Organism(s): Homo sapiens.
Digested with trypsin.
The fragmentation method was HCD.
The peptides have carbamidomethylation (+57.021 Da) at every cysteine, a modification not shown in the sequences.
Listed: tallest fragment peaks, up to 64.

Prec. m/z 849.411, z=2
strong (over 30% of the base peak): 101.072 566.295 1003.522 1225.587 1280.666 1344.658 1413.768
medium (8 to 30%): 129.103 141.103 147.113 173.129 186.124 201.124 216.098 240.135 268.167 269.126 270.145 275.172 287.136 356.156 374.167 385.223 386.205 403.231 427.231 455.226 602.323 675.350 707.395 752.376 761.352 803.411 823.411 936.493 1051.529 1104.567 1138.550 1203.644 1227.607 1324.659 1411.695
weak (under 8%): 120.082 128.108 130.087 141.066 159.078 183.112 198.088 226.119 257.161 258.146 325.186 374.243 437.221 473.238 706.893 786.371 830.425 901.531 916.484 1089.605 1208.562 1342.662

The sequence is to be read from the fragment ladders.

Precursor m/z 849.411 at 2+ works out to 1696.807 Da neutral mass.

From a start of water plus a proton (19.018), the y ions read from the C-terminal end:
y1 147.113: +128.095 = K
y2 275.172: +128.059 = Q
y3 403.231: +128.059 = Q
y4 566.295: +163.064 = Y
y5 752.376: +186.081 = W
y6 823.411: +71.035 = A
y7 936.493: +113.082 = L/I
y8 1051.529: +115.036 = maybe D
y9 1138.550: +87.021 = S
y10 1225.587: +87.037 = S
y11 1324.659: +99.072 = V
y12 1411.695: +87.036 = S
Beyond the last y ion, up to the whole peptide (MH+): 286.12 = an open gap

b ions read from the N-terminal end; the starting point is a proton (1.007):
b2 159.078: +158.071 = a mass that would fit A + S, or G + T
b3 287.136: +128.058 = Q
b4 374.167: +87.031 = S
b5 473.238: +99.071 = V

Sequence with mass gaps: <158.071>QSVSS<115.036>LAWYQQK. Leu and Ile weigh the same, so both are written L.

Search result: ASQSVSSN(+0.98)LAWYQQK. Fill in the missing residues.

158.071 Da is AS, whose residues add up to 158.069.
115.036 Da is N(+0.98), whose residues add up to 115.027.
Its calculated mass is 1696.806 Da, and the precursor gives 1696.807.

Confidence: near certain
Fragment assignments: 101.072 [Q immonium], 129.103 [y1-H2O], 130.087 [y1-NH3], 141.066 [b2-H2O], 147.113 [y1], 159.078 [b2], 198.088 [SQ-H2O internal], 216.098 [SQ internal], 257.161 [y2-H2O], 258.146 [y2-NH3], 269.126 [b3-H2O], 275.172 [y2], 287.136 [b3], 356.156 [b4-H2O], 374.167 [b4], 385.223 [y3-H2O], 386.205 [y3-NH3], 403.231 [y3], 455.226 [b5-H2O], 473.238 [b5], 566.295 [y4], 752.376 [y5], 823.411 [y6], 936.493 [y7], 1051.529 [y8], 1138.550 [y9], 1208.562 [y10-NH3], 1225.587 [y10], 1324.659 [y11], 1411.695 [y12]